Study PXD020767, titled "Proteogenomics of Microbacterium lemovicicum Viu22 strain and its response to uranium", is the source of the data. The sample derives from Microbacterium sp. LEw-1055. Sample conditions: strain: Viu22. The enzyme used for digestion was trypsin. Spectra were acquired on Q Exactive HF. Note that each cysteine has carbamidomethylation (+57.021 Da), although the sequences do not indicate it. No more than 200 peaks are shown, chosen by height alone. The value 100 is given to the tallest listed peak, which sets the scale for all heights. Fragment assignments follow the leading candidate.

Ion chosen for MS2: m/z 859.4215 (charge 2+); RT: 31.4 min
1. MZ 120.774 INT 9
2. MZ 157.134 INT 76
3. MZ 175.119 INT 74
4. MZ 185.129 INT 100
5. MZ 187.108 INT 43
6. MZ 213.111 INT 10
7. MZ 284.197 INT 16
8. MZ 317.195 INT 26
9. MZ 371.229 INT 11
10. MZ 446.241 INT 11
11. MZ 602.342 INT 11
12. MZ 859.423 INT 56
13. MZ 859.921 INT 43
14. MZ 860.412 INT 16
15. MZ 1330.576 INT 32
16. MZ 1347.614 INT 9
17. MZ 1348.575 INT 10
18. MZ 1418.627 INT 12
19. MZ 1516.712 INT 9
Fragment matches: 185.129: b2, 157.134: a2, 175.119: y1, 859.423: p^2+, 859.921: p^2+ M+1, 187.108: VS internal, 317.195: y3, 284.197: b3, 602.342: y5, 446.241: y4, 371.229: b4, 1347.614: y12
Match: ALVSPTSSDEEREAAR - 90%
Chemical formula: C69H116N22O29
Theoretical neutral mass: 1716.8279 Da
Neutral mass: 1716.828 Da